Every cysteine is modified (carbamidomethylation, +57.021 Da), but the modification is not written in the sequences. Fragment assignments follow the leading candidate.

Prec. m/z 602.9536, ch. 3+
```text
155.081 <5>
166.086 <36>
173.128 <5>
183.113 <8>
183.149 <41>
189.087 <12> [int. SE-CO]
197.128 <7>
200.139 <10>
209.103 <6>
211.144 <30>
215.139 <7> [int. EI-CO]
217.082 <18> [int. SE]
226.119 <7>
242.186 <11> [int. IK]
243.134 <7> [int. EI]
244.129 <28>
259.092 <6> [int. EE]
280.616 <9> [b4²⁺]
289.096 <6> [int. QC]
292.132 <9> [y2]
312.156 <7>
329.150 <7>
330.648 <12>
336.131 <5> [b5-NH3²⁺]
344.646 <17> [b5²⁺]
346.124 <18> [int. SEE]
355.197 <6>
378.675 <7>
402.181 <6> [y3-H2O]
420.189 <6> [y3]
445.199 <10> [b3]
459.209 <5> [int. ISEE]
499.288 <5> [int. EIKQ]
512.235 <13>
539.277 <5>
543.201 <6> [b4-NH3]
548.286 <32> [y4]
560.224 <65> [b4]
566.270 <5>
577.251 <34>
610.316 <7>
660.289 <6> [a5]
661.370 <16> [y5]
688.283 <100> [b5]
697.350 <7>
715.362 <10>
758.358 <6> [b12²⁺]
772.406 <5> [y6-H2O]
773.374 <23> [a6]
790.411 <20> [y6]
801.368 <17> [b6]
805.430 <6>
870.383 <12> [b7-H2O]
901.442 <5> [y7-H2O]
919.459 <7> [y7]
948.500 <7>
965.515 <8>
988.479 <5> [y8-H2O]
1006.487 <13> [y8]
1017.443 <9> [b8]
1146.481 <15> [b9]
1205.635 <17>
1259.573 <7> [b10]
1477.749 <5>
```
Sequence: CRQDQISEEIKQCL - 99%
PTMs: only the fixed ones
Formula: C72H123N23O27S2
Theoretical neutral mass: 1805.8400 Da
Precursor error: -0.6 ppm
Explained intensity: 60%
Bonds covered: 10 of 13
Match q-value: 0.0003
Protein: Threonine--tRNA ligase, cytoplasmic (tars-1, P52709)
Location: 466-479
Taxon: Caenorhabditis elegans
Neutral mass: 1805.839 Da
Stretches of unproven order: C1-Q3, C13-L14

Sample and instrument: Species of origin: Caenorhabditis elegans. Sample conditions: strain: syp-4::ha(ie29); gfp::cosa-1(meIs8); genotype: HA-tagged SYP-4, GFP-tagged COSA-1; material: meiotic nuclei from germline; time: young adult (48 hours after L1); medium: peptone-enriched nematode growth medium with E. coli OP50; treatment: bait: anti-HA antibody (SYP-4::HA); extract: anti-HA immunoprecipitation, in-gel digestion. Cleaved with chymotrypsin.